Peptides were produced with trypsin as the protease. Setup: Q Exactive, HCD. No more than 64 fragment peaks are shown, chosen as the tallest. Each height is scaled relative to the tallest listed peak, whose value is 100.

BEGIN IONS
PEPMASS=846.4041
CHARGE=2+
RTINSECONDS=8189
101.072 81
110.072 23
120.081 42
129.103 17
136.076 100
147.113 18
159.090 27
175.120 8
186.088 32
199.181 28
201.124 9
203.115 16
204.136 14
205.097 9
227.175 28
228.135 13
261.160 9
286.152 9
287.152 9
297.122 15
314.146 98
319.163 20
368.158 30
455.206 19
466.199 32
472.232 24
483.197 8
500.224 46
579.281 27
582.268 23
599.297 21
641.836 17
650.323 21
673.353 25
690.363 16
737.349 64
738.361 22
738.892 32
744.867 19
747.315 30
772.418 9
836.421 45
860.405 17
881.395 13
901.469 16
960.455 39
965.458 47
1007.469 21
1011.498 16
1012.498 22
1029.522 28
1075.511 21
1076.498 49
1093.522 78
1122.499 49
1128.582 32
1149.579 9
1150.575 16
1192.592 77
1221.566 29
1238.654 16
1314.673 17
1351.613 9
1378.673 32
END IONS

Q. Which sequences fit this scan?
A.
1) ANQWVQEVSALM[Oxidation]DGK, very high, 99%

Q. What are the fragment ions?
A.
m/z 101.072: imm(Q)
m/z 129.103: y1-H2O
m/z 147.113: y1
m/z 159.090: imm(W)
m/z 186.088: b2
m/z 204.136: y2
m/z 228.135: VQ internal
m/z 286.152: a3
m/z 297.122: b3-NH3
m/z 314.146: b3
m/z 319.163: y3
m/z 466.199: y4
m/z 472.232: a4
m/z 483.197: b4-NH3
m/z 500.224: b4
m/z 579.281: y5
m/z 582.268: b5-NH3
m/z 599.297: b5
m/z 650.323: y6
m/z 673.353: y7-CH4SO
m/z 737.349: y7
m/z 744.867: y13-H2O++
m/z 772.418: y8-CH4SO
m/z 836.421: y8
m/z 901.469: y9-CH4SO
m/z 965.458: y9
m/z 1029.522: y10-CH4SO
m/z 1075.511: y10-H2O
m/z 1076.498: y10-NH3
m/z 1093.522: y10
m/z 1192.592: y11
m/z 1314.673: y12-CH4SO
m/z 1378.673: y12

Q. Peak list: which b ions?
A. b2, b3, b4 and b5.

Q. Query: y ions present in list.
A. y1, y2, y3, y4, y5, y6, y7, y8, y9, y10, y11 and y12.